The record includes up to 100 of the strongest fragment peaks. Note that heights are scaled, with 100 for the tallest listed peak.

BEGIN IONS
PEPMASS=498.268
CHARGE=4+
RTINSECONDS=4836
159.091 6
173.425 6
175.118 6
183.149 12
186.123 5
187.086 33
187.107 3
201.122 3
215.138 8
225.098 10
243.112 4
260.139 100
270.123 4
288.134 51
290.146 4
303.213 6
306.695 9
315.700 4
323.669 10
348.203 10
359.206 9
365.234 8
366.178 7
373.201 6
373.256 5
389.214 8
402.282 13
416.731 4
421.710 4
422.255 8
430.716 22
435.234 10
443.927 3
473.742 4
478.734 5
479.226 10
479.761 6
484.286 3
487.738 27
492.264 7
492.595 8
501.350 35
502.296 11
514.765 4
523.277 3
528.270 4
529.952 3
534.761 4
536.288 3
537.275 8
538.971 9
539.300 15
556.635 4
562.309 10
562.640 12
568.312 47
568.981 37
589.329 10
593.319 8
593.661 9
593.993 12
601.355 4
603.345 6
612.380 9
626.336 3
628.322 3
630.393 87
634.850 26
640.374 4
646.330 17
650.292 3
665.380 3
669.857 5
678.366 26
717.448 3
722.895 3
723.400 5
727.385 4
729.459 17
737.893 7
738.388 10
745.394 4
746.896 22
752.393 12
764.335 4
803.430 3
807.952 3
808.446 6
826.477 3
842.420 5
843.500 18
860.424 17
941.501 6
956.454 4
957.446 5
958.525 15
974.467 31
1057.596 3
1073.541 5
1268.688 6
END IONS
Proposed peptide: TWPLHSPNVDNVEVVRK (near certain, 99%)
Modifications: none
Chemical formula: C89H140N26O26
Matched intensity: 53%
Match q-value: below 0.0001
Source protein: Large ribosomal subunit protein bL19 (rplS, C0D0S0)
Species: [Clostridium] asparagiforme
Precursor neutral mass: 1989.043 Da
Residues the ladder does not order: T1-W2, P7-N8, R16-K17
Fragment matches:
159.091  imm W
225.098  internal-HS
260.139  a2
270.123  b2-18
288.134  b2
303.213  y2
306.695  y5-18^2
315.700  y5^2
348.203  internal-PLH
365.234  y6^2
402.282  y3
422.255  y7^2
435.234  internal-PLHS
484.286  internal-EVVR
501.350  y4
568.312  y15^3
612.380  y5-18
626.336  y11-17^2
630.393  y5
634.850  y11^2
646.330  internal-PLHSPN
669.857  y12-17^2
678.366  y12^2
729.459  y6
737.893  y13-18^2
738.388  y13-17^2
746.896  y13^2
803.430  y14^2
826.477  y7-17
843.500  y7
941.501  y8-17
958.525  y8
1057.596  y9
1268.688  y11

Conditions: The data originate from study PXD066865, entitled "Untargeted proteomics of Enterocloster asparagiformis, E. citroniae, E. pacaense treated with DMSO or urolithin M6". The peptides come from proteins digested with trypsin. For these measurements the instrument was Orbitrap Fusion.